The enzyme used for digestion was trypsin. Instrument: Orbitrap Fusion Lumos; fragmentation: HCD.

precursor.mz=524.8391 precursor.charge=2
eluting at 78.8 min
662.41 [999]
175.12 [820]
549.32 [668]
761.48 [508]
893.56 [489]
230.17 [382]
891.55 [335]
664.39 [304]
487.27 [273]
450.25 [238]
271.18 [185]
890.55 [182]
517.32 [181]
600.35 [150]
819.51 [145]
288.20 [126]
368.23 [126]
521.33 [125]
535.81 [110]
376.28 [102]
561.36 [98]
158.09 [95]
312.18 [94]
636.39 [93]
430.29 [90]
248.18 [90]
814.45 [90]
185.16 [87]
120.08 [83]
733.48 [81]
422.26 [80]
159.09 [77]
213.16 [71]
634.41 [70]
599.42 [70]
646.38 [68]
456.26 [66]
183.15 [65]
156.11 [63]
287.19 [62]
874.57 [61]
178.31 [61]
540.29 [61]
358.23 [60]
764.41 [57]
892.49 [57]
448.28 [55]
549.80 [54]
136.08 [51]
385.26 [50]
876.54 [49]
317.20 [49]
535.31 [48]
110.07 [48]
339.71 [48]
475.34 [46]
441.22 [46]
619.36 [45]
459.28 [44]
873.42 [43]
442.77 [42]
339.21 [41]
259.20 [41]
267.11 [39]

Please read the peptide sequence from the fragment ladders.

The precursor appears at m/z 524.8391 with charge 2+; its neutral mass is 1047.664 Da.

From the C-terminus, the y series, with water plus one proton (19.018) as its origin:
y1 175.12: +156.10 = R
y2 288.20: +113.08 = L/I
y? 599.42: +311.22 = a stretch that the mass alone does not identify
Subtracting the last y ion from MH+: 449.25 = a gap (could be G + Y, after taking off the terminal +229.16, in either order)

b ions, from the N-terminus, starting at a proton (1.007):
b1 287.19: +286.18 = G with the terminal +229.16
b2 450.25: +163.06 = Y
b3 549.32: +99.07 = V
b4 662.41: +113.09 = L/I
b5 761.48: +99.07 = V
Final b -> MH+ less water: 269.18 = a gap (could be L/I + R, in either order)

[TMT6plex]-GYVLVLR, calculated mass 1047.664 Da, is the peptide that was matched. The steps do not tell L from I, so the letters chosen there are not shown by the ladders.

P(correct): 0.98
Labelled peaks: 136.08 Imm-Y, 158.09 y1-NH3, 175.12 y1, 185.16 int(VL-CO), 213.16 int(VL), 230.17 tag ion, 259.20 a1, 271.18 y2-NH3, 287.19 b1, 288.20 y2, 422.26 a2, 450.25 b2, 521.33 a3, 549.32 b3, 599.42 y5, 634.41 a4, 662.41 b4, 733.48 a5, 761.48 b5